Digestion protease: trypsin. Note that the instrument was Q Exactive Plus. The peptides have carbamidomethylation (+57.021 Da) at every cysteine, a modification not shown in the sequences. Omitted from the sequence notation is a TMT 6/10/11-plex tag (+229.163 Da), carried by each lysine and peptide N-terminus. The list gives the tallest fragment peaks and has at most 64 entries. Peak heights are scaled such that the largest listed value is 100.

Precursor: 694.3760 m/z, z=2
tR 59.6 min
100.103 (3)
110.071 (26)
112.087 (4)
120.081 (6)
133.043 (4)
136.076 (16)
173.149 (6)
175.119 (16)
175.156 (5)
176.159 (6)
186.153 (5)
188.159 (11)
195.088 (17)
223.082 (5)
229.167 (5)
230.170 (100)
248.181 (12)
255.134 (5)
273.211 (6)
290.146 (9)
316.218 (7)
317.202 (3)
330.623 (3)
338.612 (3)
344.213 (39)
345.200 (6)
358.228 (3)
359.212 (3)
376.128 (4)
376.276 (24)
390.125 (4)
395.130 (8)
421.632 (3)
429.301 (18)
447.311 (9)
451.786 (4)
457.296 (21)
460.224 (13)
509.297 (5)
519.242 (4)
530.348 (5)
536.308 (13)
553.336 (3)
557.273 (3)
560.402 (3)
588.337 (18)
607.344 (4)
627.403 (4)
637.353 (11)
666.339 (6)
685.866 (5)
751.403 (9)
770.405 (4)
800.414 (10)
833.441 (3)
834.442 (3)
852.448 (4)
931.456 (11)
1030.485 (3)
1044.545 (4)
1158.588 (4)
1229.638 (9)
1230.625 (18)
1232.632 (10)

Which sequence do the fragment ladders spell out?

For the precursor at m/z 694.3760 in charge state 2+, the neutral mass is 1386.737 Da.

The y ladder begins at 19.018 (water plus a proton) and is read from the C-terminus:
y1 376.276: +357.258 = K(+229.16)
y2 536.308: +160.032 = C(+57.02)
y3 637.353: +101.045 = T
y4 800.414: +163.061 = Y
y5 931.456: +131.042 = M
y6 1044.545: +113.089 = L/I
Last y ion to MH+: 343.20 = N with the terminal +229.16

b series (read from the N-terminus; start 1.007, a proton):
b1 344.213: +343.206 = N with the terminal +229.16
b2 457.296: +113.083 = L/I
b3 588.337: +131.041 = M
b4 751.403: +163.066 = Y
b5 852.448: +101.045 = T
Going from the last b ion to the whole peptide (MH+ minus water): 517.29 = possibly C(+57.02) + K(+229.16)

Peptide match NIMYTCK; calc. mass 1386.741 Da. Note that the steps do not separate L from I.

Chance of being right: 0.99
Peak assignments: 133.043 Imm-C(cam), 136.076 Imm-Y, 230.170 tag ion, 316.218 a1, 344.213 b1, 376.276 y1, 429.301 a2, 457.296 b2, 536.308 y2, 588.337 b3, 637.353 y3, 685.866 precursor-NH3 2+, 751.403 b4, 800.414 y4, 834.442 b5-H2O, 852.448 b5, 931.456 y5, 1044.545 y6